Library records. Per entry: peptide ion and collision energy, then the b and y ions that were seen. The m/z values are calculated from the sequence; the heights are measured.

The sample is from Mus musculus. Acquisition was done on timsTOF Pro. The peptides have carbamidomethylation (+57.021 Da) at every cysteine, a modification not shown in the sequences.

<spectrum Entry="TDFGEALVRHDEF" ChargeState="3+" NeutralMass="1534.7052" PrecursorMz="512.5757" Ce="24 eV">
<msms>
  <peak mz="364.150" intensity="130" ion="b3"/>
  <peak mz="401.696" intensity="165" ion="y6++"/>
  <peak mz="421.172" intensity="45" ion="b4"/>
  <peak mz="458.238" intensity="143" ion="y7++"/>
  <peak mz="493.756" intensity="224" ion="y8++"/>
  <peak mz="495.256" intensity="216" ion="b9++"/>
  <peak mz="547.215" intensity="106" ion="y4"/>
  <peak mz="550.214" intensity="102" ion="b5"/>
  <peak mz="558.278" intensity="385" ion="y9++"/>
  <peak mz="563.786" intensity="279" ion="b10++"/>
  <peak mz="586.788" intensity="768" ion="y10++"/>
  <peak mz="621.299" intensity="102" ion="b11++"/>
  <peak mz="660.323" intensity="1000" ion="y11++"/>
  <peak mz="685.820" intensity="224" ion="b12++"/>
  <peak mz="703.316" intensity="132" ion="y5"/>
  <peak mz="717.836" intensity="735" ion="y12++"/>
  <peak mz="734.336" intensity="73" ion="b7"/>
  <peak mz="802.384" intensity="193" ion="y6"/>
  <peak mz="915.468" intensity="90" ion="y7"/>
  <peak mz="986.505" intensity="100" ion="y8"/>
</msms>
</spectrum>

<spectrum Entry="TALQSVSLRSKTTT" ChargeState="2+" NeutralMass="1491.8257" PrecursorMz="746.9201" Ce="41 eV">
<msms>
  <peak mz="414.235" intensity="697" ion="b4"/>
  <peak mz="450.256" intensity="697" ion="y4"/>
  <peak mz="501.267" intensity="573" ion="b5"/>
  <peak mz="537.288" intensity="1000" ion="y5"/>
  <peak mz="600.335" intensity="472" ion="b6"/>
  <peak mz="687.367" intensity="719" ion="b7"/>
  <peak mz="693.389" intensity="303" ion="y6"/>
  <peak mz="806.473" intensity="528" ion="y7"/>
  <peak mz="893.505" intensity="933" ion="y8"/>
  <peak mz="992.573" intensity="540" ion="y9"/>
  <peak mz="1079.605" intensity="674" ion="y10"/>
</msms>
</spectrum>

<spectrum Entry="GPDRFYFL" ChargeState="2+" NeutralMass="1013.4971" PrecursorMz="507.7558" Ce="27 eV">
<msms>
  <peak mz="426.210" intensity="914" ion="b4"/>
  <peak mz="442.234" intensity="385" ion="y3"/>
  <peak mz="573.278" intensity="519" ion="b5"/>
  <peak mz="736.341" intensity="894" ion="b6"/>
  <peak mz="745.403" intensity="548" ion="y5"/>
  <peak mz="860.430" intensity="433" ion="y6"/>
  <peak mz="883.410" intensity="1000" ion="b7"/>
</msms>
</spectrum>

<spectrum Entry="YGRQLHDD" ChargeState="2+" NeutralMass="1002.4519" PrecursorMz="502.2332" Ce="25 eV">
<msms>
  <peak mz="377.193" intensity="417" ion="b3"/>
  <peak mz="386.131" intensity="539" ion="y3"/>
  <peak mz="499.215" intensity="774" ion="y4"/>
  <peak mz="505.252" intensity="513" ion="b4"/>
  <peak mz="618.336" intensity="652" ion="b5"/>
  <peak mz="755.395" intensity="1000" ion="b6"/>
  <peak mz="783.374" intensity="365" ion="y6"/>
  <peak mz="870.422" intensity="217" ion="b7"/>
</msms>
</spectrum>

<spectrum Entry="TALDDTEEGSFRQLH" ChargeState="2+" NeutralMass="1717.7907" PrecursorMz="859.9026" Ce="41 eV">
<msms>
  <peak mz="397.219" intensity="356" ion="y3"/>
  <peak mz="401.203" intensity="586" ion="b4"/>
  <peak mz="516.230" intensity="977" ion="b5"/>
  <peak mz="553.320" intensity="126" ion="y4"/>
  <peak mz="617.278" intensity="851" ion="b6"/>
  <peak mz="700.389" intensity="644" ion="y5"/>
  <peak mz="746.320" intensity="1000" ion="b7"/>
  <peak mz="787.421" intensity="540" ion="y6"/>
  <peak mz="844.442" intensity="782" ion="y7"/>
  <peak mz="932.384" intensity="414" ion="b9"/>
  <peak mz="973.485" intensity="540" ion="y8"/>
  <peak mz="1102.528" intensity="529" ion="y9"/>
</msms>
</spectrum>

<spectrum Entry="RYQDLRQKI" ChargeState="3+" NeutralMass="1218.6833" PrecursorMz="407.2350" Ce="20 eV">
<msms>
  <peak mz="320.172" intensity="130" ion="b2"/>
  <peak mz="329.224" intensity="850" ion="y5++"/>
  <peak mz="388.255" intensity="78" ion="y3"/>
  <peak mz="416.725" intensity="376" ion="b6++"/>
  <peak mz="448.230" intensity="193" ion="b3"/>
  <peak mz="450.767" intensity="206" ion="y7++"/>
  <peak mz="480.754" intensity="201" ion="b7++"/>
  <peak mz="532.298" intensity="165" ion="y8++"/>
  <peak mz="544.357" intensity="291" ion="y4"/>
  <peak mz="544.802" intensity="446" ion="b8++"/>
  <peak mz="563.257" intensity="1000" ion="b4"/>
  <peak mz="657.441" intensity="63" ion="y5"/>
  <peak mz="676.341" intensity="168" ion="b5"/>
  <peak mz="772.468" intensity="148" ion="y6"/>
  <peak mz="832.442" intensity="95" ion="b6"/>
  <peak mz="900.526" intensity="125" ion="y7"/>
</msms>
</spectrum>